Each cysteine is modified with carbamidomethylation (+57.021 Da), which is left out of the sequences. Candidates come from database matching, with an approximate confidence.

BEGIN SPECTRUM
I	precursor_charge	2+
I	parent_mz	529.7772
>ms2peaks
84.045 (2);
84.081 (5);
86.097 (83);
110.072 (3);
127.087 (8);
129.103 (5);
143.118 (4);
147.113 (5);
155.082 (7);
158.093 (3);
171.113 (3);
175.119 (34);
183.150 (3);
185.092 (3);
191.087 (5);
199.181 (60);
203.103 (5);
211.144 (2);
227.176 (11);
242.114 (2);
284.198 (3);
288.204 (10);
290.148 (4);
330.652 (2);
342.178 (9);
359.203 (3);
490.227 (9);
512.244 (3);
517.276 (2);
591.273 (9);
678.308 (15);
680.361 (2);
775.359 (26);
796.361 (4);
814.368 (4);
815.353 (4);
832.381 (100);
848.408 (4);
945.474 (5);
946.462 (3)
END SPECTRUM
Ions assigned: y1 +R at 175.119, y2 +D at 290.148, y4 +AE at 490.227, y5 +T at 591.273, y6 +S at 678.308, y7 +P at 775.359, y8 +G at 832.381, y9 +I at 945.474, b2 +II at 227.176, b3 +G at 284.198, y1-NH3 at 158.093, y6-H2O++ at 330.652, y8-H2O at 814.368, y8-NH3 at 815.353, a2 at 199.181, GP-CO internal at 127.087, IG-CO internal at 143.118, GP internal at 155.082, IG internal at 171.113, PS internal at 185.092, GPS internal at 242.114, imm. E-H2O at 84.045, imm. L/I at 86.097
Match: IIGPSTAEDR
Estimated probability: 99%
Runners-up: -
Precursor error: -0.5 ppm
Matched intensity: 84%
Bonds covered: 8 of 9
Protein: cysteine desulfurase (csd, A0ABY3Z8R4)
Location: 334-343
Taxon: Streptomyces rimosus
Measured neutral mass: 1057.540 Da
Stretches of unproven order: A7-E8

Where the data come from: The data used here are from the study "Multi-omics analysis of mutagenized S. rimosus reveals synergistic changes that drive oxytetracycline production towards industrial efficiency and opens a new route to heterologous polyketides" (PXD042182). Source organism: Streptomyces rimosus subsp. rimosus. The sample: material: cells. The digesting enzyme was trypsin. Acquisition was done on Q Exactive HF. These are deconvoluted peaks, so an ion of higher charge, the precursor included, can appear at its 1+ m/z.